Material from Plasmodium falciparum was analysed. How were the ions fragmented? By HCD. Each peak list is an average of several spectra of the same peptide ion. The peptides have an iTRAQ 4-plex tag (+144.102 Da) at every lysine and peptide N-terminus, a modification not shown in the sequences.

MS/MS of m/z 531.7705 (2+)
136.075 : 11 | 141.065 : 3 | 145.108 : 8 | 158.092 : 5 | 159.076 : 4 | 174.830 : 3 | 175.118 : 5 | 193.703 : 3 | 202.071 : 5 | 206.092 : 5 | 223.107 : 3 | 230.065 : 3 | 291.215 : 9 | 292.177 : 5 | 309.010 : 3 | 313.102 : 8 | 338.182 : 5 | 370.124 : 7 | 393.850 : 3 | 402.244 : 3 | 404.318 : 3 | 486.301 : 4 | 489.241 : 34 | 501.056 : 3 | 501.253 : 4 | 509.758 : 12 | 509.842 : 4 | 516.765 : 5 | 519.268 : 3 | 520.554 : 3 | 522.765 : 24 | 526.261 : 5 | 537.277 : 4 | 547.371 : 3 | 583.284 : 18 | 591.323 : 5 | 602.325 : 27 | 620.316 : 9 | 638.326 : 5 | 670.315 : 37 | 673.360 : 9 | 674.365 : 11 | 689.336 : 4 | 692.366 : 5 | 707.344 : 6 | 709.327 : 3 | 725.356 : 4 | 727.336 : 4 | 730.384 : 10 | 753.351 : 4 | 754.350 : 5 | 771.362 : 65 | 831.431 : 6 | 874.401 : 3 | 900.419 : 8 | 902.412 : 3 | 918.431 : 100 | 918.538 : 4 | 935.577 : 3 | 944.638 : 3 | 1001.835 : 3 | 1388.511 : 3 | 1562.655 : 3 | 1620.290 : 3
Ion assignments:
y_1 +R: 175.12
y_2 +Y: 338.18
y_4 +TS: 526.26
y_5 +G: 583.28
y_6 +S: 670.32
y_7 +T: 771.36
b_1 +F: 292.18
b_4 +TSG: 537.28
b_5 +T: 638.33
b_6 +S: 725.36
y_1-NH3: 158.09
y_7-H2O: 753.35
b_4-H2O: 519.27
b_5-H2O: 620.32
b_6-H2O: 707.34
precursor-H2O^2+: 522.77
imm Y: 136.08
intact tag: 145.11
Top candidate: FTSGTSYR
Estimated confidence: 0.99
Runners-up: none
Molecular formula: C44[13C]3H71N12[15N]O15 | Matched intensity: 38%